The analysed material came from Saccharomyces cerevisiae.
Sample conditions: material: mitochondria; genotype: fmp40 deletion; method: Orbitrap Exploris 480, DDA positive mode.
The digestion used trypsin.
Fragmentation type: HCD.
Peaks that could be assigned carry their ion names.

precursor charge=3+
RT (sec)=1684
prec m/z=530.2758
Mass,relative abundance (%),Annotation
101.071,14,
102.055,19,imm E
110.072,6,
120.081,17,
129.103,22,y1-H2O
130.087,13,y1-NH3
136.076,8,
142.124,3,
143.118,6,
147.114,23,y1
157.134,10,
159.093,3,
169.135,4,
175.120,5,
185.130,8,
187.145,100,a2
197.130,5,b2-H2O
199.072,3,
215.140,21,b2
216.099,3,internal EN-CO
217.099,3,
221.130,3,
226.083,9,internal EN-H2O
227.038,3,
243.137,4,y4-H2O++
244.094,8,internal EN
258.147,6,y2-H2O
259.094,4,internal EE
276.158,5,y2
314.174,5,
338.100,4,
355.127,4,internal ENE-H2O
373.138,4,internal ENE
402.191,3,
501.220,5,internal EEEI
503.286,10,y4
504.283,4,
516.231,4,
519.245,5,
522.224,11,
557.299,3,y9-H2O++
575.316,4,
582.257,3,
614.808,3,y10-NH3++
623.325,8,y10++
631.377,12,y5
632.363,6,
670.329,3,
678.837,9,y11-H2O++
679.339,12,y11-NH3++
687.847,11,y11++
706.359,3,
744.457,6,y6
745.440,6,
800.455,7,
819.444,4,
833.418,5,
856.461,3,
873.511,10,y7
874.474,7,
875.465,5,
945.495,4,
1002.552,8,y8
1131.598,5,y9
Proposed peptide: TLENEEEIKNLEK - confident, 99%
PTMs: none; Monoisotopic mass: 1587.7992 Da; Precursor error: +4.0 ppm; Protein match: Respiratory supercomplex factor 1, mitochondrial (RCF1, Q03713); Organism: Saccharomyces cerevisiae